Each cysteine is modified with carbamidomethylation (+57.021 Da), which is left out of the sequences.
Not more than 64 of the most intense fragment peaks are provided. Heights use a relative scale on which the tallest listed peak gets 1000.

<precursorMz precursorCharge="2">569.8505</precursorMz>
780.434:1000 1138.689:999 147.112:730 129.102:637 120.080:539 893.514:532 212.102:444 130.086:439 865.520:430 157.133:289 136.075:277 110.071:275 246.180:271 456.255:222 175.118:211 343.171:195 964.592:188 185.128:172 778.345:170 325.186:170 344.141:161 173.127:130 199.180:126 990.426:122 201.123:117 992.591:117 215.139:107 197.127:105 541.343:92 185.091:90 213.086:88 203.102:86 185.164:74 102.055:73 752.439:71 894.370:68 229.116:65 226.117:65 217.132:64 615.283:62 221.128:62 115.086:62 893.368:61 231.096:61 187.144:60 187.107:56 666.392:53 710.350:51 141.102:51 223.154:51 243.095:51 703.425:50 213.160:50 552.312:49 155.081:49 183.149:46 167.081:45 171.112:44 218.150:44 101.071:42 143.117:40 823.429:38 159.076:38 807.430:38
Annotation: 129.102 (y1-H2O) | 130.086 (y1-NH3) | 147.112 (y1) | 246.180 (y2) | 325.186 (b6-NH3 2+) | 343.171 (b3) | 456.255 (b4) | 552.312 (b5-NH3) | 666.392 (b6) | 752.439 (a7) | 780.434 (b7) | 865.520 (a8) | 893.514 (b8) | 964.592 (a9) | 992.591 (b9) | 1138.689 (prec)
Suggested sequence: RADLIPNLVK
Estimated probability: 99%
Modified residues: none
Molecular formula: C51H91N15O14
Precursor error: -0.5 ppm
Share of listed intensity explained: 54%
Neutral mass: 1137.686 Da

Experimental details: Peptides were generated by digestion with trypsin. What were the spectra measured on? Q Exactive. The peak lists were processed by MaxQuant, which moves fragments of known charge to their 1+ m/z.